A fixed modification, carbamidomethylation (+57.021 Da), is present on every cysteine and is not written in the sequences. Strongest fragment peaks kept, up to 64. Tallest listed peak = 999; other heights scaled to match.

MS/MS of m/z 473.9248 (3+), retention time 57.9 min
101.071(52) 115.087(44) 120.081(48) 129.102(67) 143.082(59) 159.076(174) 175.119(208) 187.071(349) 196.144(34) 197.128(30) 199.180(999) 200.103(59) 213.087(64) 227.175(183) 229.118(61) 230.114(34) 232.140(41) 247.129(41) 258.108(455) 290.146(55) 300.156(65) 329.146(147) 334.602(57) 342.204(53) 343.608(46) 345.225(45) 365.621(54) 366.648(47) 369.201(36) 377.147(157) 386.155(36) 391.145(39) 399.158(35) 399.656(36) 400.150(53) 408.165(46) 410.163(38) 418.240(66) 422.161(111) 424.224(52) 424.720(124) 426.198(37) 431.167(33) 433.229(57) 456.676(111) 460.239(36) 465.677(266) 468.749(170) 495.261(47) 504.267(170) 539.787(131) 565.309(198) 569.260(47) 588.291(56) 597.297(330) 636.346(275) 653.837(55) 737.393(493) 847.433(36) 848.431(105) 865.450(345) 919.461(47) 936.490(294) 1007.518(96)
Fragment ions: 175.119 (y1); 290.146 (y2); 418.240 (y3); 565.309 (y4); 636.346 (y5); 737.393 (y6); 369.201 (y6^2); 865.450 (y7); 433.229 (y7^2); 936.490 (y8); 468.749 (y8^2); 1007.518 (y9); 504.267 (y9^2); 539.787 (y10^2); 597.297 (y11^2); 653.837 (y12^2); 227.175 (b2); 342.204 (b3); 847.433 (y7-H2O); 848.431 (y7-NH3); 424.224 (y7-H2O^2); 424.720 (y7-NH3^2); 919.461 (y8-NH3); 460.239 (y8-NH3^2); 495.261 (y9-H2O^2); 588.291 (y11-H2O^2); 199.180 (a2); 115.087 (internal AA-CO); 143.082 (internal AA); 159.076 (internal DA-CO); 187.071 (internal DA); 200.103 (internal AQ); 229.118 (internal ID); 230.114 (internal QT); 258.108 (internal DAA); 300.156 (internal IDA); 329.146 (internal DAAA); 101.071 (imm Q); 120.081 (imm F)
Assignment: LIDAAAQTAFKDR 0.99
Mods: none
Calculated monoisotopic mass: 1418.7518 Da
Explained intensity: 80%
Cleavages seen: 12 of 12
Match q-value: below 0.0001
Residues whose order the peaks leave open: none

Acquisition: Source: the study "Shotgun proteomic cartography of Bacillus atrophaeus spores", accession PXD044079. The analysed material came from Bacillus atrophaeus ATCC 9372. Experimental condition: strain: ATCC 9372; material: spores; extract: SDS-PAGE single band, trypsin digest. Proteins were subjected to digestion with trypsin. Tandem mass spectra were obtained on Q Exactive HF.